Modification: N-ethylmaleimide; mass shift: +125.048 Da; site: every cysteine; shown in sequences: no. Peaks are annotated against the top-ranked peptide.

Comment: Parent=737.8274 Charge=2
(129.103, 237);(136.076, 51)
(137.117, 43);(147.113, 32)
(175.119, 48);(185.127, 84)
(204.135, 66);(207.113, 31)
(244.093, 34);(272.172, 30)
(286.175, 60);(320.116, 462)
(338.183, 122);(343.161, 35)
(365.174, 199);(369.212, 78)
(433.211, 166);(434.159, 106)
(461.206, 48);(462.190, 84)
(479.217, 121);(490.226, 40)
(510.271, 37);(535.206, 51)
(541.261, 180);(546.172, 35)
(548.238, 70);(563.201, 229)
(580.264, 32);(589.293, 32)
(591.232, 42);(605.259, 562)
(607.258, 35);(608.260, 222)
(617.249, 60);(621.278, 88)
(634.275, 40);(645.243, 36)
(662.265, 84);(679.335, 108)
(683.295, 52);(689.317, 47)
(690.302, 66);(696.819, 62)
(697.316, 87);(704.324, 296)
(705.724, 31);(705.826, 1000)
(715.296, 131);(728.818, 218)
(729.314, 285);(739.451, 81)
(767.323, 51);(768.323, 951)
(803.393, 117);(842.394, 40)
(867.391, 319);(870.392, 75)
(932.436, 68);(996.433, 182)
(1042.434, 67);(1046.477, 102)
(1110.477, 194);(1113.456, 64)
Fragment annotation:
m/z 705.826: prec-CH4SO^2+
m/z 768.323: y6
m/z 605.259: y5
m/z 867.391: y7
m/z 704.324: y6-CH4SO
m/z 729.314: prec-NH3^2+
m/z 608.260: b4
m/z 728.818: prec-H2O^2+
m/z 365.174: b2
m/z 1110.477: y9
m/z 996.433: y8
m/z 541.261: y5-CH4SO
m/z 433.211: y3
m/z 479.217: b3
m/z 803.393: y7-CH4SO
m/z 1046.477: y9-CH4SO
m/z 462.190: b3-NH3
m/z 185.127: y1
m/z 369.212: y3-CH4SO
m/z 870.392: b6
m/z 548.238: y4
m/z 932.436: y8-CH4SO
m/z 1042.434: b8
m/z 690.302: b5-NH3
m/z 286.175: y2
m/z 136.076: imm. Y
m/z 461.206: b3-H2O
m/z 689.317: b5-H2O
m/z 591.232: b4-NH3
m/z 842.394: a6
m/z 343.161: int(NEV)
m/z 244.093: int(NE)
m/z 580.264: a4
Candidates, best first: {"CK(+8)NEVYGDM(ox)TR(+10)": "very strong"}
Formula: C47[13C]12H93N11[15N]6O22S2 | Mass error: +3.7 ppm | Cleavages seen: 9 of 10 | Source protein: Replication protein A 70 kDa DNA-binding subunit (RPA1, Q24492) | Residues: 559-569 | Organism: Drosophila melanogaster

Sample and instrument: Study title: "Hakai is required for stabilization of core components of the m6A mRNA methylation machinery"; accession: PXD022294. organism=Drosophila melanogaster. Conditions of this sample: strain: S2R+; material: cells; silac mix: Hakai knockdown (heavy) vs lacZ control knockdown (light), forward. The protein sample was treated with trypsin for digestion. The peptide ions were fragmented by HCD; the mass spectrometer was Q Exactive Plus.